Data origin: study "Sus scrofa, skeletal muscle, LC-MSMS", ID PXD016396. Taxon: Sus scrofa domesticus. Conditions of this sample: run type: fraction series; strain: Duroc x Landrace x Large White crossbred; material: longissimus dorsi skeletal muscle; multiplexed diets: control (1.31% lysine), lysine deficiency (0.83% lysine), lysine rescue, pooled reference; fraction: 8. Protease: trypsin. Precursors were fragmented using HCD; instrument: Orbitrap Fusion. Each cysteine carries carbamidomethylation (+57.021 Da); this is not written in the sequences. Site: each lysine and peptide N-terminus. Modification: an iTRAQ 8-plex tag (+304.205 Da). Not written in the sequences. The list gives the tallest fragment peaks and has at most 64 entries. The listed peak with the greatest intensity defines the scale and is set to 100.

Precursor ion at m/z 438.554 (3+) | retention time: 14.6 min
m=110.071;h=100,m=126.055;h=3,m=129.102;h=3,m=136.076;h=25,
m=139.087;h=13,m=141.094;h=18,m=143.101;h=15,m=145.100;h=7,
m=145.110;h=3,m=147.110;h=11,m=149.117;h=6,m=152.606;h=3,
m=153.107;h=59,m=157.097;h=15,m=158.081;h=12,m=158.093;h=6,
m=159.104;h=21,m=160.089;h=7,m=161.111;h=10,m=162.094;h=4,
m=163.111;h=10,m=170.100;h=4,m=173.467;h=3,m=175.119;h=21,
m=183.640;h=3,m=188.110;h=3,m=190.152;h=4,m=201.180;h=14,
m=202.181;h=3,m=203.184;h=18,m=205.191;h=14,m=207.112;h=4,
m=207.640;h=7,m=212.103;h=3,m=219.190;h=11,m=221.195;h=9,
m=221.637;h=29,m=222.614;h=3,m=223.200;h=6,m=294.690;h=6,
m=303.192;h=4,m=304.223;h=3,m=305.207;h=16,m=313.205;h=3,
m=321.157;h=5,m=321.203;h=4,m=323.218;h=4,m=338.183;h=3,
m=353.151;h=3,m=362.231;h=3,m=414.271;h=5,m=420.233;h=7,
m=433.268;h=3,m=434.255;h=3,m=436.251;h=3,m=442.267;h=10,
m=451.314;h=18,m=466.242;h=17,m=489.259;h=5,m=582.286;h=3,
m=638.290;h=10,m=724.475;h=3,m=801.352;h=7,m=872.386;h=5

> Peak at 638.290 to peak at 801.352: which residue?
Spacing 163.062 -> tyrosine (Y), residue mass 163.063.

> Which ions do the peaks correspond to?
immonium H (110.071) | immonium Y (136.076) | y1-17 (158.093) | y1 (175.119) | b1^2 (221.637) | y2-17 (321.157) | y2 (338.183) | a1 (414.271) | b1 (442.267) | y3 (466.242) | y5 (638.290) | y6 (801.352) | y7 (872.386)

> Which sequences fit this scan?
{"HAYGDQYR": "99%"}

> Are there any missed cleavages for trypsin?
None.

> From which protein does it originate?
Isocitrate dehydrogenase [NADP] (A0A8D0XV67), residues 133 to 140 (other genes whose proteins hold it: 2).

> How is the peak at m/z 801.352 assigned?
m/z: 801.352 | Ion: y6 | Description: the last 6 residues (YGDQYR), charge 1+

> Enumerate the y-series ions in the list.
y1, y2, y3, y5, y6 and y7.